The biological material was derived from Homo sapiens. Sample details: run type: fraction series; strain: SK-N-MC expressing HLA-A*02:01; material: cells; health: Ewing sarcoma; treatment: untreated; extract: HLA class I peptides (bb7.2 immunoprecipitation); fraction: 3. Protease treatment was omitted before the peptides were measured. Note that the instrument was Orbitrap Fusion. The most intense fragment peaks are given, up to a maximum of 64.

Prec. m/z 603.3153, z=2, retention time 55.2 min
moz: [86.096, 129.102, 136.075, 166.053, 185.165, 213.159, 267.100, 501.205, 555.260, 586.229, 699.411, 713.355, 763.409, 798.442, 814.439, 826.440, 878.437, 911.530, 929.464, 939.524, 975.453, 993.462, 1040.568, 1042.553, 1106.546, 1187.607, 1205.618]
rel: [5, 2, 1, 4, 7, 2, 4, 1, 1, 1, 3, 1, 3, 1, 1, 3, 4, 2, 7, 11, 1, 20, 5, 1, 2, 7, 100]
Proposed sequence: VLDDNRLLTM(ox)
Estimated confidence: 99%
Modified residues: oxidation on M10
Theoretical neutral mass: 1204.6122 Da
Bond coverage: 8 of 9
Protein: Cytoplasmic dynein 2 heavy chain 1 (DYNC2H1, Q8NCM8)
Position in protein: 2069-2078
Taxon: Homo sapiens
Matched peaks:
86.096  imm L/I
166.053  y1
185.165  a2
213.159  b2
267.100  y2
501.205  int DDNR
699.411  y6-CH4SO
713.355  b6
763.409  y6
798.442  a7
814.439  y7-CH4SO
826.440  b7
878.437  y7
911.530  a8
929.464  y8-CH4SO
939.524  b8
975.453  y8-H2O
993.462  y8
1040.568  b9
1042.553  y9-CH4SO
1106.546  y9
1205.618  p